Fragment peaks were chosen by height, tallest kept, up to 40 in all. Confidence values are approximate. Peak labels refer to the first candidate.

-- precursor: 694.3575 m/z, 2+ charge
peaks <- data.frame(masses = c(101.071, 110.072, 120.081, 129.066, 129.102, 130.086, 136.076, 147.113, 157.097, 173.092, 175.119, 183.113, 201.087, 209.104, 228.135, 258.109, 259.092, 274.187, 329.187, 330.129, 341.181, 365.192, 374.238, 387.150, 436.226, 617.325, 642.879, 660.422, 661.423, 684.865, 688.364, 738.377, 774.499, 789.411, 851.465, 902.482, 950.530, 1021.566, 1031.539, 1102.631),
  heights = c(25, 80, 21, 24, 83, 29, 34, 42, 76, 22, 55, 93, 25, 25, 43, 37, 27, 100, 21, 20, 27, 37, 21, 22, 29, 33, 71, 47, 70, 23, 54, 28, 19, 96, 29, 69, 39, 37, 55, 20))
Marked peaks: 147.11 is y1 +K, 374.24 is y3 +NL, 617.33 is y5 +DQ, 688.36 is y6 +A, 789.41 is y7 +T, 1031.54 is y9 +EL, 157.10 is b2 +VG, 228.14 is b3 +A, 130.09 is y1-NH3, 129.10 is a2, 258.11 is internal GAE, 330.13 is internal AEE, 387.15 is internal GAEE, 101.07 is immonium Q
Leading candidate: VGAEELTADQNLK 99%
Elemental formula: C58H98N16O23
Calculated monoisotopic mass: 1386.6991 Da
Explained intensity: 37%
Residues whose order the peaks leave open: V1-G2, E5-L6, D9-Q10, N11-L12

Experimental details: The sample was prepared from Homo sapiens. Recorded for this sample: strain: HEK293T; material: cells; treatment: paclitaxel (mitotic arrest); time: mitosis; medium: DMEM with 10% fetal bovine serum; extract: anti-FLAG immunoprecipitation, in-gel digest. Proteins were cut into peptides with trypsin. Peptides were fragmented with HCD and the spectra were recorded on Q Exactive HF.